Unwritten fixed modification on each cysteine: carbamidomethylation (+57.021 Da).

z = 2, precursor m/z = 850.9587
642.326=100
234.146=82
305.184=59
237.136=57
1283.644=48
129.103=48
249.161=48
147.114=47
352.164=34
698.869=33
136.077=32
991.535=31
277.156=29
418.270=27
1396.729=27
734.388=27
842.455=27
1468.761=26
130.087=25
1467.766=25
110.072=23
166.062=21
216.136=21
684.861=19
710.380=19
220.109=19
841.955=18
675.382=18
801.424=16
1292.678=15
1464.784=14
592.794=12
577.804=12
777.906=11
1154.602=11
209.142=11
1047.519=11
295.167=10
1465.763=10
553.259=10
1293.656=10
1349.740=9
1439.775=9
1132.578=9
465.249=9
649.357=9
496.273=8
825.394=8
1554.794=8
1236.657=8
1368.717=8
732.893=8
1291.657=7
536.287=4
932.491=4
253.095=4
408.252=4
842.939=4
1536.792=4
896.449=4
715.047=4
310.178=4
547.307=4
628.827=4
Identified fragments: 110.07 is immonium H | 129.10 is y1-H2O | 130.09 is y1-NH3 | 136.08 is immonium Y | 147.11 is y1 | 209.14 is a2 | 216.14 is y2-H2O | 234.15 is y2 | 237.14 is b2 | 253.10 is int. HD | 305.18 is y3 | 352.16 is b3 | 418.27 is y4 | 465.25 is b4 | 496.27 is b9²⁺ | 536.29 is b5 | 547.31 is y5 | 577.80 is b10²⁺ | 642.33 is b11²⁺ | 675.38 is y12²⁺ | 698.87 is b12²⁺ | 710.38 is y6 | 732.89 is y13²⁺ | 734.39 is b13²⁺ | 777.91 is b14²⁺ | 801.42 is y14²⁺ | 841.96 is prec-H2O²⁺ | 842.46 is prec-H2O²⁺ M+1 | 896.45 is y8 | 991.54 is b9 | 1154.60 is b10 | 1236.66 is y11 | 1283.64 is b11 | 1349.74 is y12 | 1396.73 is b12 | 1439.78 is a13 | 1464.78 is y13 | 1467.77 is b13 | 1468.76 is b13 M+1 | 1536.79 is b14-H2O | 1554.79 is b14
What it could be:
#1 VHDLALRADYEIASK (confidence 99%)
Chemical formula: C75H121N21O24
Precursor error: +7.9 ppm
Backbone bonds with an ion: 12 of 14
From protein: Putative RNA-binding protein Luc7-like 2 (LUC7L2, Q9Y383)
Measured neutral mass: 1699.903 Da
Order not shown by the fragments: L6-R7, A8-D9

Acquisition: The origin of the sample is Homo sapiens. Sample details: method: Q Exactive, LC-MS/MS. Digestion was done with trypsin. Spectra were acquired by HCD fragmentation.